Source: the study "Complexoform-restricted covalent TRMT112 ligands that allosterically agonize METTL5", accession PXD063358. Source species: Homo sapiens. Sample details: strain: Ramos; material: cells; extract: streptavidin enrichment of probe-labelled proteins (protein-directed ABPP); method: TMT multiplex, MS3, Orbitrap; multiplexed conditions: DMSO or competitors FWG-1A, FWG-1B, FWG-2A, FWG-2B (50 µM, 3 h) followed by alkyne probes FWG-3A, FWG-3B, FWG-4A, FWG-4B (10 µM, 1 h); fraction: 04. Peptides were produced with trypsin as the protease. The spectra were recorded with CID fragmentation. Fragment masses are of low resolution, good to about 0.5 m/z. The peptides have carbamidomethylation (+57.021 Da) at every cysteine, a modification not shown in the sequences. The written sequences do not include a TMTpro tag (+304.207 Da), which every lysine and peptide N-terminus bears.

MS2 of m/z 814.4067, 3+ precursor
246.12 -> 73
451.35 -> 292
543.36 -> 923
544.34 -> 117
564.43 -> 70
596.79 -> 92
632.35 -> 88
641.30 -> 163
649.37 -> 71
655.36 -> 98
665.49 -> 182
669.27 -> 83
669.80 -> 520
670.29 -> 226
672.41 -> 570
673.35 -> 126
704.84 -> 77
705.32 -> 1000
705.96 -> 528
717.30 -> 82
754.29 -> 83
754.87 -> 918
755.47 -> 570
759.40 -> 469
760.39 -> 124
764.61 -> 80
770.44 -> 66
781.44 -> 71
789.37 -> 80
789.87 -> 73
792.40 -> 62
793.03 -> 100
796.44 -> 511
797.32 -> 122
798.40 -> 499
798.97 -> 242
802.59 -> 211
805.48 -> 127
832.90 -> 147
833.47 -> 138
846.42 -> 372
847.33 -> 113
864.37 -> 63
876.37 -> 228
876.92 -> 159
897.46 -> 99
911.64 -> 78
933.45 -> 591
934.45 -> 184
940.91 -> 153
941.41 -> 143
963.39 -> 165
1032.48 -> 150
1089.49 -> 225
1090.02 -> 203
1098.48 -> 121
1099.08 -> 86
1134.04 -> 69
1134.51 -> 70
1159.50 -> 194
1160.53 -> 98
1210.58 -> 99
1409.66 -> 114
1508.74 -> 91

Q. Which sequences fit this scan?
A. QLGDFDTEAGAVSSSEPTVAR [99%]

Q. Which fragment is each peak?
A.
y2 246.12
y5 543.36
y5 isotope 544.34
b9++ 641.30
y6-NH3 655.36
b10++ 669.80
y6 672.41
y6 isotope 673.35
b11++ 705.32
b12++ 754.87
y7 759.40
y7 isotope 760.39
y16++ or b13-H2O++ 789.37
b13++ 798.40
b14-H2O++ 832.90
y8 846.42
y8 isotope 847.33
b15-H2O++ 876.37
y9 933.45
y9 isotope 934.45
b16-H2O++ 940.91
b6-NH3 963.39
y10 1032.48
b19-H2O++ 1089.49
b19++ 1098.48
b20++ 1134.51
b8 1210.58
b11 1409.66
b12 1508.74

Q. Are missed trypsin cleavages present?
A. No missed cleavages.

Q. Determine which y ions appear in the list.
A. y2, y5, y6, y7, y8, y9 and y10.

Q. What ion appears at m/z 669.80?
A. Peak at m/z 669.80, assigned b10++: the first 10 residues (QLGDFDTEAG), charge 2+.